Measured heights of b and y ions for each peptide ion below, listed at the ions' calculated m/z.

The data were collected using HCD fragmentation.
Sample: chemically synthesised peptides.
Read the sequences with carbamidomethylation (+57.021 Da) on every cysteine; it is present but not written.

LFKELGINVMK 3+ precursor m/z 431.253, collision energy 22
147.113 | 0.08 y1
246.136 | 0.03 y4²⁺
261.160 | 0.06 b2
278.153 | 0.11 y2
302.678 | 0.02 y5²⁺
316.194 | 0.03 b5²⁺
344.705 | 0.02 b6²⁺
377.222 | 0.08 y3
389.255 | 0.01 b3
401.247 | 0.02 b7²⁺
458.269 | 0.05 b8²⁺
491.265 | 0.42 y4
516.299 | 0.49 y9²⁺
518.297 | 0.06 b4
589.834 | 1.00 y10²⁺
604.349 | 0.07 y5
631.381 | 0.02 b5
661.370 | 0.18 y6
688.403 | 0.25 b6
774.454 | 0.06 y7
801.487 | 0.04 b7
903.497 | 0.12 y8
915.530 | 0.02 b8
1014.598 | 0.01 b9

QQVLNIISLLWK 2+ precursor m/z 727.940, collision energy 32
147.113 | 0.52 y1
257.124 | 0.53 b2
333.192 | 1.00 y2
356.193 | 0.20 b3
446.276 | 0.38 y3
469.277 | 0.07 b4
559.360 | 0.22 y4
646.392 | 0.56 y5
759.476 | 0.58 y6
872.560 | 0.32 y7
986.603 | 0.52 y8
1099.687 | 0.36 y9
1198.756 | 0.31 y10

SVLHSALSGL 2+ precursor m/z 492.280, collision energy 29
132.102 | 0.73 y1
187.108 | 0.10 b2
189.123 | 1.00 y2
276.155 | 0.38 y3
300.192 | 0.01 b3
398.222 | 0.03 b8²⁺
426.732 | 0.04 b9²⁺
437.251 | 0.19 b4
524.283 | 0.19 b5
547.309 | 0.01 y6
595.320 | 0.45 b6
684.367 | 0.02 y7
708.404 | 0.57 b7
795.436 | 0.30 b8
797.452 | 0.12 y8
852.457 | 0.31 b9

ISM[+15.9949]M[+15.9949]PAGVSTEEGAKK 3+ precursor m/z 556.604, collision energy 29
147.113 | 0.06 y1
201.123 | 0.18 b2
266.658 | 0.01 y5²⁺
275.208 | 0.04 y2
331.179 | 0.03 y6²⁺
346.245 | 0.02 y3
348.159 | 0.07 b3
381.703 | 0.14 y7²⁺
403.266 | 0.14 y4
425.219 | 0.40 y8²⁺
474.753 | 0.04 y9²⁺
495.194 | 0.25 b4
503.264 | 0.06 y10²⁺
532.309 | 0.21 y5
538.783 | 0.05 y11²⁺
587.309 | 0.75 y12²⁺
592.247 | 0.04 b5
660.827 | 0.51 y13²⁺
661.352 | 0.45 y6
663.284 | 0.10 b6
720.305 | 0.33 b7
734.345 | 0.51 y14²⁺
762.399 | 0.26 y7
777.861 | 1.00 y15²⁺
819.374 | 0.12 b8
849.431 | 0.67 y8
906.406 | 0.02 b9
948.500 | 0.05 y9
1005.521 | 0.26 y10
1076.558 | 0.04 y11
1173.611 | 0.28 y12
1320.646 | 0.02 y13

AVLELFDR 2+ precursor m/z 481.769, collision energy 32
171.113 | 0.30 b2
175.119 | 0.19 y1
284.197 | 0.07 b3
290.146 | 0.02 y2
413.239 | 0.01 b4
437.214 | 0.19 y3
550.298 | 0.57 y4
679.341 | 0.57 y5
792.425 | 1.00 y6
891.493 | 0.02 y7

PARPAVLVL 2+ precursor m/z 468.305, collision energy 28
132.102 | 0.12 y1
231.170 | 0.16 y2
296.682 | 0.06 b6²⁺
325.198 | 0.03 b3
353.224 | 0.31 b7²⁺
402.758 | 0.07 b8²⁺
493.288 | 0.02 b5
592.357 | 0.32 b6
705.441 | 1.00 b7
804.509 | 0.24 b8

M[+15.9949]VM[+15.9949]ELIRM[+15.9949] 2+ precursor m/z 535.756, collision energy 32
166.053 | 0.12 y1
247.111 | 0.45 b2
322.154 | 0.51 y2
394.146 | 0.18 b3
412.704 | 0.08 y6²⁺
435.238 | 0.99 y3
462.238 | 0.13 y7²⁺
523.189 | 0.17 b4
548.323 | 0.36 y4
636.273 | 0.08 b5
677.365 | 0.67 y5
824.400 | 1.00 y6
923.469 | 0.15 y7

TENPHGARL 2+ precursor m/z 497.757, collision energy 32
231.098 | 0.57 b2
277.164 | 0.54 y5²⁺
325.690 | 0.42 y6²⁺
345.140 | 0.12 b3
382.712 | 0.21 y7²⁺
416.262 | 0.44 y4
432.210 | 0.03 b8²⁺
447.233 | 0.07 y8²⁺
553.320 | 0.30 y5
650.373 | 1.00 y6
764.416 | 0.43 y7

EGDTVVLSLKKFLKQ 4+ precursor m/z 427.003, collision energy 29
147.076 | 0.29 y1
268.166 | 0.01 y4²⁺
275.171 | 0.12 y2
302.098 | 0.03 b3
331.215 | 0.03 y8³⁺
332.213 | 0.01 y5²⁺
368.909 | 0.08 y9³⁺
388.255 | 0.04 y3
396.261 | 0.10 y6²⁺
401.932 | 0.11 y10³⁺
403.146 | 0.11 b4
434.955 | 0.03 y11³⁺
452.803 | 0.09 y7²⁺
496.319 | 0.81 y8²⁺
502.214 | 0.10 b5
535.324 | 0.08 y4
552.861 | 1.00 y9²⁺
601.283 | 0.03 b6
602.395 | 0.62 y10²⁺
651.929 | 0.10 y11²⁺
663.419 | 0.13 y5
702.453 | 0.04 y12²⁺
791.514 | 0.11 y6
904.598 | 0.04 y7
991.630 | 0.07 y8

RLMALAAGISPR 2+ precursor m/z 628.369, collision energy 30
175.119 | 0.46 y1
272.172 | 0.45 y2
359.204 | 0.08 y3
392.729 | 0.08 b8²⁺
449.271 | 0.07 b9²⁺
472.270 | 0.10 b4
585.354 | 0.73 b5
600.346 | 0.12 y6
656.391 | 0.12 b6
671.383 | 0.27 y7
784.450 | 0.69 b8
855.505 | 0.23 y9
897.534 | 0.43 b9
984.566 | 1.00 b10
986.545 | 0.40 y10
1099.629 | 0.89 y11

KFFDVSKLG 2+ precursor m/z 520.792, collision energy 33
189.123 | 1.00 y2
276.171 | 0.47 b2
317.218 | 0.60 y3
404.250 | 0.67 y4
423.239 | 0.40 b3
483.276 | 0.40 b8²⁺
503.319 | 0.33 y5
538.266 | 0.47 b4
618.346 | 0.33 y6
637.334 | 0.67 b5
724.366 | 0.87 b6
765.414 | 0.80 y7
852.461 | 1.00 b7
912.483 | 0.60 y8

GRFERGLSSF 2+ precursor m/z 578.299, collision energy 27
166.086 | 1.00 y1
214.130 | 0.15 b2
253.118 | 0.35 y2
323.675 | 0.18 b5²⁺
340.150 | 0.09 y3
352.185 | 0.05 b6²⁺
361.198 | 0.03 b3
408.727 | 0.06 b7²⁺
452.243 | 0.09 b8²⁺
471.738 | 0.01 y8²⁺
490.241 | 0.17 b4
495.759 | 0.29 b9²⁺
510.256 | 0.02 y5
646.342 | 0.05 b5
666.357 | 0.15 y6
795.400 | 0.07 y7
942.468 | 0.24 y8